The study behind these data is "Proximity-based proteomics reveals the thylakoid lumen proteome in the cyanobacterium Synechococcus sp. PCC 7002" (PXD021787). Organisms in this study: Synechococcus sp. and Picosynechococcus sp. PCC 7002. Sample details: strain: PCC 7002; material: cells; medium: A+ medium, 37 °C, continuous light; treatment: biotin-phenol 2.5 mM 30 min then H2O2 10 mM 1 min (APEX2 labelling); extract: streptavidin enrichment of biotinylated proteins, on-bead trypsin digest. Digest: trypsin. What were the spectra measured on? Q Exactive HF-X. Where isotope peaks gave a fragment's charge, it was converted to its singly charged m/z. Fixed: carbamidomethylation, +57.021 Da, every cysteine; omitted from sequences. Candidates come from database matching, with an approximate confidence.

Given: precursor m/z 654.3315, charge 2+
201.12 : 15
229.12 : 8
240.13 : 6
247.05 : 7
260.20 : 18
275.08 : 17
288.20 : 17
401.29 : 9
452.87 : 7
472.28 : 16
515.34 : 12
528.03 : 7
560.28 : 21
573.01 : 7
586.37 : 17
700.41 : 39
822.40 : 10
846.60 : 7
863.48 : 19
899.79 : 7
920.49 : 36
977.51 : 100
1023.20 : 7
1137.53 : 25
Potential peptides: {"GLCGGYNANIIR": "99%"}
Modified residues: only the fixed ones | Precursor mass error: +2.5 ppm | Matched intensity: 67% | Cleavages seen: 9 of 11 | Observed mass: 1306.648 Da | Order taken from the database: G1-L2, I11-R12
Peak assignments: 288.20: y2+; 401.29: y3+; 515.34: y4+; 586.37: y5+; 700.41: y6+; 863.48: y7+; 920.49: y8+; 977.51: y9+; 1137.53: y10+; 275.08: internal-CGG